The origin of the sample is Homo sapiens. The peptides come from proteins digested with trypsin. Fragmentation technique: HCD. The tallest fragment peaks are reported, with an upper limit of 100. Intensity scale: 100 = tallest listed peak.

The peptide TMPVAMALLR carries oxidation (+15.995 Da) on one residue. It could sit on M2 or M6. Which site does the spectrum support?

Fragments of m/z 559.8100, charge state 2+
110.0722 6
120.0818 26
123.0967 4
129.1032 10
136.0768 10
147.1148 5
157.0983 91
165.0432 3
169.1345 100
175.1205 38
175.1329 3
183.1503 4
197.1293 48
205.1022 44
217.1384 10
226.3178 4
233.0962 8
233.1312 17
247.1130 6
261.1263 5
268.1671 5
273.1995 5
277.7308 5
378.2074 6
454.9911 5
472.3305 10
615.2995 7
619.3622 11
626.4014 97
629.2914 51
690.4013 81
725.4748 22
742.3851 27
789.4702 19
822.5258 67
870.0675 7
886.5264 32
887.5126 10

Assigned site M6: TMPVAM[Oxidation]ALLR. Modification at M6 explains y6 at 690.4013, y7 at 789.4702 and y8 at 886.5264; modification at M2 does not.

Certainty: confident, 99%
Fragment annotation: y1 at 175.1205, y4 at 472.3305, y5 at 619.3622, y6 at 690.4013, y7 at 789.4702, y8 at 886.5264, b2 at 233.0962, y6-CH4SO at 626.4014, y7-CH4SO at 725.4748, y8-CH4SO at 822.5258, b6-H2O at 629.2914, a2 at 205.1022, internal PVA at 268.1671